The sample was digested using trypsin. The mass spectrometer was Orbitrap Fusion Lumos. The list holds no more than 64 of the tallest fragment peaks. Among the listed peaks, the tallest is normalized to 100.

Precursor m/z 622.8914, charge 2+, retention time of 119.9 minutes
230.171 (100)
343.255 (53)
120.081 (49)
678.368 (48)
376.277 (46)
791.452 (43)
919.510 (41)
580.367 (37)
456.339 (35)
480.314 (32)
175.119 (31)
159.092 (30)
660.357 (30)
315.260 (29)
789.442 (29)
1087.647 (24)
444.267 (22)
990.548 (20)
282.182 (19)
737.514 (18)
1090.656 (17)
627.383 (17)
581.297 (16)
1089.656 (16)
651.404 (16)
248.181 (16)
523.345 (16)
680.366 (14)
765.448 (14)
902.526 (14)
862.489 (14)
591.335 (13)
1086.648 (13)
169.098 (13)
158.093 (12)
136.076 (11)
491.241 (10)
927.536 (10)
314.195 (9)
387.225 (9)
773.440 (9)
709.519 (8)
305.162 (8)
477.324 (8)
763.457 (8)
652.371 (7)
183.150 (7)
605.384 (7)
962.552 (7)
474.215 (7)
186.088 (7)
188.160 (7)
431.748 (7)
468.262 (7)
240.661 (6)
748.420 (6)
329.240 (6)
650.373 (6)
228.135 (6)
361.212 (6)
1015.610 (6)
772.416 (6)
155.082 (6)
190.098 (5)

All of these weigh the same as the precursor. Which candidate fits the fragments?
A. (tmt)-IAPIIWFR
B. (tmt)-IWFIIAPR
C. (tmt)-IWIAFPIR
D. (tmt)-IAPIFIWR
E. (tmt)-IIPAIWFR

E.

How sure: 98%
Marked peaks:
mz,ion
120.081,imm F
158.093,y1-17
159.092,imm W
175.119,y1
230.171,intact tag
282.182,int IPA
305.162,y2-17
315.260,a1
343.255,b1
456.339,b2
468.262,int PAIW
491.241,y3-17
709.519,a5
737.514,b5
772.416,y6-17
789.442,y6
902.526,y7
Further peaks fit a co-eluting peptide: (tmt)-VDFSLAGALNAGFK(tmt), 3+, precursor 623.36. Ions: y1 376.277, b2 444.267, y2 523.345, y3 580.367, b3 591.335, y4 651.404, b4 678.368, y5 765.448, b5 791.452, b6 862.489, b7 919.510, b8 990.548